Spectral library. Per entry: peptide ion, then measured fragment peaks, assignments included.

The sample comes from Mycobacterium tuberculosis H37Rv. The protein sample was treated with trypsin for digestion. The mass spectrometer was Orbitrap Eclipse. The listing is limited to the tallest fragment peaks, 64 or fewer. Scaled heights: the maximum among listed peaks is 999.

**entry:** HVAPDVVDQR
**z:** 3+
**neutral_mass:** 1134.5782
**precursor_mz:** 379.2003
m/z            интенсивность  отнесение
110.071        228            Imm-H
112.076        45
119.050        37
120.081        91
129.102        104
130.086        41
136.075        112
139.098        41
141.103        103            int. AP-CO
143.118        228            int. VA-CO
147.113        43
154.061        42
157.108        47             y1-H2O
157.132        43
158.092        93             y1-NH3
164.118        63
169.096        43             int. AP
171.113        61             int. VA
175.119        500            y1
181.665        60
183.114        135
185.164        81
209.140        362            a2
213.162        38
218.148        42
228.169        38
230.635        63
237.135        472            b2
241.155        44
244.093        39             int. DQ
254.188        41
255.146        49
257.641        65
266.148        48
268.140        40
269.127        45
272.171        261
274.186        62
286.151        200            y2-NH3
290.162        424            b3-H2O
295.159        75
303.178        999            y2
308.172        356            b3
322.671        76
329.187        41
331.224        57
394.190        67
401.178        68             y3-NH3
418.206        332            y3
424.291        80
432.258        56
479.242        405
502.243        45             b5-H2O
514.270        37
517.276        203            y4
520.254        336            b5
545.307        112
547.288        74
548.283        52
591.332        55
619.319        118            b6
770.352        78
771.346        50
869.502        40
Certainty: 0.99

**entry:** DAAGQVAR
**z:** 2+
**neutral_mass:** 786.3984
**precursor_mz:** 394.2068
m/z            интенсивность  отнесение
112.075        26
112.086        23             Imm-R-NH3
119.049        112
120.081        45
127.087        30
129.065        39
129.102        35
131.070        39
133.063        33
136.076        40
141.065        77
143.118        24
154.098        32
159.076        369            a2
159.244        23
159.683        25
161.269        24
162.127        29
171.655        30
175.118        212            y1
178.054        37
181.650        32
181.666        64
186.087        66
187.071        122            b2
229.130        39             y2-NH3
246.156        53             y2
255.146        44
257.124        35             int. AGQ
258.109        33             b3
262.030        40
272.172        63
285.155        34             int. GQV
288.217        999
290.028        30
298.931        72
300.046        46
302.065        37
309.148        82
316.160        37
318.055        59
329.194        44
330.196        343
332.243        544
345.225        70             y3
348.065        67
366.077        120
376.192        38
377.166        44
391.196        39
391.810        33
473.284        48             y4
513.281        45             y5-NH3
520.239        47
530.303        254            y5
601.344        242            y6
617.295        43
Certainty: 0.99

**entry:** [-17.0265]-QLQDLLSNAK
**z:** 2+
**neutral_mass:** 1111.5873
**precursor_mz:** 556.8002
m/z            интенсивность  отнесение
120.081        290
129.066        57
129.102        121            y1-H2O
136.076        111
147.113        102            y1
157.133        63
159.112        63
171.149        87
173.128        77
175.119        325
181.655        64
181.670        59
183.149        74
187.107        59
197.128        390            a2
199.108        68
201.124        107            y2-NH3
213.112        115
218.150        156            y2
225.124        225            b2
227.066        65
229.119        92             int. DL
241.083        68
242.149        119            int. LQ
244.093        252            int. QD
273.121        83             int. SNA
300.187        58
303.178        98
315.165        111            y3-NH3
325.187        70             a3
332.194        219            y3
340.189        58
341.245        123
353.183        564            b3
353.237        67
354.180        72
356.110        354
369.133        444
381.136        59
383.149        635
386.207        68             int. LSNA
399.150        102
401.287        122
402.202        79             y4-NH3
419.226        999            y4
422.205        127
427.148        195
435.737        171            y8-H2O++
440.217        72             a4
442.278        201
451.185        117            b4-NH3
468.210        986            b4
499.225        57
500.358        70
505.748        68
514.295        92             y5-H2O
532.310        938            y5
579.289        135
587.388        649
611.252        92
645.394        237            y6
686.458        247
760.421        582            y7
871.454        90             y8-NH3
Certainty: 0.99

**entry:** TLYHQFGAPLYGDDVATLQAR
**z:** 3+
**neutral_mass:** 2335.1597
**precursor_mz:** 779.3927
m/z            интенсивность  отнесение
120.081        78             Imm-F
136.076        330            Imm-Y
171.113        49             int. VA
175.119        69             y1
181.659        72
183.149        126            int. PL-CO
187.144        58             a2
189.124        90
201.124        67
211.144        76             int. PL
246.156        60             y2
302.207        56
374.213        128            y3
397.202        76
451.147        118            int. YGDD
459.729        52             b8++
470.231        61
470.736        143
487.300        111            y4
508.256        139            b9++
535.259        306
541.254        47
570.777        207
588.347        304            y5
619.288        93
628.291        999
643.321        82             b5
659.385        703            y6
661.285        112            int. PLYGDD
665.340        64
670.830        65
671.334        71
684.834        145
685.335        164
704.323        72
709.874        54             y13++
713.345        162
722.351        60
758.449        200            y7
769.890        54
770.391        64
790.385        100            b6
793.397        201
799.443        241
847.409        97             b7
873.473        177            y8
890.447        63             a8
914.465        106
918.449        624            b8
939.451        203
940.463        211
985.504        110
988.492        176
989.508        90
1027.510       60             y10-H2O
1045.529       599            y10
1056.542       118
1069.510       137
1128.583       305            b10
1140.544       93
1158.521       95
1203.612       94
1208.593       250            y11
1255.571       340
Certainty: 0.99